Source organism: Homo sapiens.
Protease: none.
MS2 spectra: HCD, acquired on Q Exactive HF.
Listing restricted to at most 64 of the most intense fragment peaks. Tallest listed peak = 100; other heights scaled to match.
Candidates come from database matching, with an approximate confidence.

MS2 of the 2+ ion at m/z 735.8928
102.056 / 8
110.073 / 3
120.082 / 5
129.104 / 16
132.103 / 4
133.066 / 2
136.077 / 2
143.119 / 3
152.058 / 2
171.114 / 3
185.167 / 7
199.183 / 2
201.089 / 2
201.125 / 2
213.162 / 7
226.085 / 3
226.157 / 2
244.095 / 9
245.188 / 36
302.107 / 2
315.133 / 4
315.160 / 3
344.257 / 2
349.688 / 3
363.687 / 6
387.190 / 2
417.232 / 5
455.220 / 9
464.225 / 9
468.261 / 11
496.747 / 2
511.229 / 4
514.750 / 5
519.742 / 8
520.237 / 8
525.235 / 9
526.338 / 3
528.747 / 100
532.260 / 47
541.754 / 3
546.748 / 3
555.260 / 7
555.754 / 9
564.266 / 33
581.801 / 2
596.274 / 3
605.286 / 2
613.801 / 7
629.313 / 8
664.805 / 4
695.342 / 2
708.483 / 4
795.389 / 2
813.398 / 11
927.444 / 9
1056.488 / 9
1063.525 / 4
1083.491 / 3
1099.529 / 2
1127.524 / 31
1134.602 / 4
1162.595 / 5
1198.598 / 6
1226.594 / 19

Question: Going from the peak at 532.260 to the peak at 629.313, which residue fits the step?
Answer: The spacing comes out at 97.053. That corresponds to proline (P), residue mass 97.053.

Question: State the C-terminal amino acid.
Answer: Leucine or isoleucine, symbol L/I.

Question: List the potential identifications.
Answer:
* RLM(ox)DPPSNEAVLL | 99%

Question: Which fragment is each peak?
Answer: Imm-E = 102.056, y1 = 132.103, internal AV-CO = 143.119, internal AV = 171.114, internal VL-CO = 185.167, internal EA = 201.089, internal VL = 213.162, internal NE-H2O = 226.085, internal NE = 244.095, y2 = 245.188, internal NEA = 315.133, y3 = 344.257, b6++ = 363.687, b3 = 417.232, b8-H2O++ = 455.220, b8++ = 464.225, b4-CH4SO = 468.261, b9-H2O++ = 519.742, b9-NH3++ = 520.237, internal PPSNE = 525.235, b9++ = 528.747, b4 = 532.260, b10-H2O++ = 555.260, b10-NH3++ = 555.754, b10++ = 564.266, internal PPSNEA = 596.274, b11-NH3++ = 605.286, b11++ = 613.801, b5 = 629.313, b7-H2O = 795.389, b7 = 813.398, b8 = 927.444, b9 = 1056.488, b10-CH4SO = 1063.525, a10 = 1099.529, b10 = 1127.524, b11-CH4SO = 1162.595, a11 = 1198.598, b11 = 1226.594

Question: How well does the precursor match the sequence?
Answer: Against the calculated m/z of 735.8847, the error is +11.0 ppm.

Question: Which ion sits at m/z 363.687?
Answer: The identity of the m/z 363.687 peak is b6++: the first 6 residues (RLMDPP), charge 2+.

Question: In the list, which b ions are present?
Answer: b3, b4, b5, b6, b7, b8, b9, b10 and b11.